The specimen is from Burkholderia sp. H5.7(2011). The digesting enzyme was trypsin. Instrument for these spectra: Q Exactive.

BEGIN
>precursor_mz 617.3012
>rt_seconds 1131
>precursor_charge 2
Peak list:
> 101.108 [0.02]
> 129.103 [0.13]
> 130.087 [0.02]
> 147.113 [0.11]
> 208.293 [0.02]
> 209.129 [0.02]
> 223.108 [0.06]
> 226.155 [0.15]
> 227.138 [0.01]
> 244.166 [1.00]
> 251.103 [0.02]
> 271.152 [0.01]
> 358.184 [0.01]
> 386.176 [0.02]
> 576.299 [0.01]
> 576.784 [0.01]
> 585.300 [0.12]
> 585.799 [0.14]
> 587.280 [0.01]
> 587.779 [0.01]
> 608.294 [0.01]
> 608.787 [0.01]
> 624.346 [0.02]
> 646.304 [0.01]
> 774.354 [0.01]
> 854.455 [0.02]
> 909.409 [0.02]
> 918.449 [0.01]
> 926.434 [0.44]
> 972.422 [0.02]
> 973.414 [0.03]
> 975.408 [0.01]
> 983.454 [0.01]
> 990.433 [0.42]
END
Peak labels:
* 147.113 = y1 +K
* 244.166 = y2 +P
* 271.152 = b2 +NR
* 386.176 = b3 +D
* 646.304 = b5 +LM(+15.99)
* 774.354 = b7 +GA
* 990.433 = b9 +TD
* 129.103 = y1-H2O
* 130.087 = y1-NH3
* 226.155 = y2-H2O
* 227.138 = y2-NH3
* 926.434 = b9-CH4SO
* 972.422 = b9-H2O
* 973.414 = b9-NH3
* 358.184 = a3
* 585.300 = p-CH4SO^2+
* 608.294 = p-H2O^2+
* 608.787 = p-NH3^2+
* 101.108 = imm(K)
* 585.799 = p-CH4SO^2+ isotope
Match: NRDLM(+15.99)GATDPK (almost certain, 99%)
Modifications: oxidation on M5; Molecular formula: C49H84N16O19S; Matched intensity: 91%; Neutral mass: 1232.588 Da